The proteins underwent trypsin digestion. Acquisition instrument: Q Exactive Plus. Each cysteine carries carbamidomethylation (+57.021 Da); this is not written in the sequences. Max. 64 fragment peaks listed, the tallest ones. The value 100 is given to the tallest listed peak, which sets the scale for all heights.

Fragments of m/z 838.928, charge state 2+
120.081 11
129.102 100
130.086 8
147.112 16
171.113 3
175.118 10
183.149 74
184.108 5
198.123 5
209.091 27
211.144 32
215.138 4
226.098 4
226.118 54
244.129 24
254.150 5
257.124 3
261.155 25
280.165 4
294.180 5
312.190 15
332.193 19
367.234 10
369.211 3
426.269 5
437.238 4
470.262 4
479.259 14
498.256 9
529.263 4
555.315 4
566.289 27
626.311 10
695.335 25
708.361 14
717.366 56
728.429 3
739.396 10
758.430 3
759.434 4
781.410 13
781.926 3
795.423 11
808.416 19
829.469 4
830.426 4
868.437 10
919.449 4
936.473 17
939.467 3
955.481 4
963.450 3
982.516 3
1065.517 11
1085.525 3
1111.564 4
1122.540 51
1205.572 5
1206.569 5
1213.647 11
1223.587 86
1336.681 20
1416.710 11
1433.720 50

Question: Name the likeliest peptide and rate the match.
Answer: DKPITGEQIESFANK
Estimated confidence: secure

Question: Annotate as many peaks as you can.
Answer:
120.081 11 Imm-F
129.102 100 y1-18
130.086 8 y1-17
147.112 16 y1
171.113 3 ?
175.118 10 ?
183.149 74 internal-PI-28
184.108 5 ?
198.123 5 ?
209.091 27 ?
211.144 32 internal-PI
215.138 4 internal-IT
226.098 4 ?
226.118 54 b2-18
244.129 24 b2
254.150 5 ?
257.124 3 ?
261.155 25 y2
280.165 4 ?
294.180 5 internal-PIT-18
312.190 15 internal-PIT
332.193 19 y3
367.234 10 ?
369.211 3 internal-PITG
426.269 5 ?
437.238 4 b4-17
470.262 4 ?
479.259 14 y4
498.256 9 internal-PITGE
529.263 4 ?
555.315 4 b5
566.289 27 y5
626.311 10 internal-PITGEQ
695.335 25 y6
708.361 14 y13-18(2+)
717.366 56 y13(2+)
728.429 3 ?
739.396 10 ?
758.430 3 ?
759.434 4 ?
781.410 13 y14(2+)
781.926 3 ?
795.423 11 ?
808.416 19 y7
829.469 4 ?
830.426 4 ?
868.437 10 ?
919.449 4 y8-17
936.473 17 y8
939.467 3 ?
955.481 4 ?
963.450 3 ?
982.516 3 b9
1065.517 11 y9
1085.525 3 ?
1111.564 4 b10
1122.540 51 y10
1205.572 5 y11-18
1206.569 5 y11-17
1213.647 11 ?
1223.587 86 y11
1336.681 20 y12
1416.710 11 b13
1433.720 50 y13